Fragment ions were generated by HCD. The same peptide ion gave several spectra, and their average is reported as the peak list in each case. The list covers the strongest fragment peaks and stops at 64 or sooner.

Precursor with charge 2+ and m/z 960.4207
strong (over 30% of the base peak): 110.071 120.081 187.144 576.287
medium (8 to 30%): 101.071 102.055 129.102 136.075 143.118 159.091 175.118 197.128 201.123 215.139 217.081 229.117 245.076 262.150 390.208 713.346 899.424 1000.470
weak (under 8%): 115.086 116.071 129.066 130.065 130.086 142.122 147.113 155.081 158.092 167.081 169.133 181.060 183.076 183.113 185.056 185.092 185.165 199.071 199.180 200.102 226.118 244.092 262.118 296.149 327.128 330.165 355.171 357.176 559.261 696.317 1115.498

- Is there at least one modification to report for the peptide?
  Yes, the peptide carries oxidation on M5.

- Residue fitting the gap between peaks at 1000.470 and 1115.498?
  The gap equals 115.028 and corresponds to aspartate (D), which has a residue mass of 115.027.

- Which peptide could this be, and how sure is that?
  TLDEM[Oxidation]AQDTWHWQSR
Est. probability: 0.99
Also possible: none found

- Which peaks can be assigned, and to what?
  175.12 y1; 262.15 y2; 390.21 y3; 576.29 y4; 713.35 y5; 899.42 y6; 1000.47 y7; 1115.50 y8; 215.14 b2; 330.17 b3; 158.09 y1-17; 559.26 y4-17; 696.32 y5-17; 197.13 b2-18; 187.14 a2; 199.07 int DT-18; 200.10 int AQ; 201.12 int LD-28; 217.08 int DT; 229.12 int LD; 244.09 int QD; 245.08 int DE; 101.07 Imm-Q; 102.06 Imm-E; 110.07 Imm-H; 159.09 Imm-W

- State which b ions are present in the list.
  b2 and b3.

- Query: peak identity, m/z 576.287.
  m/z 576.287 is identified as y4, representing the last 4 residues (WQSR), charge 1+.

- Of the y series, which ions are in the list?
  y1, y2, y3, y4, y5, y6, y7 and y8.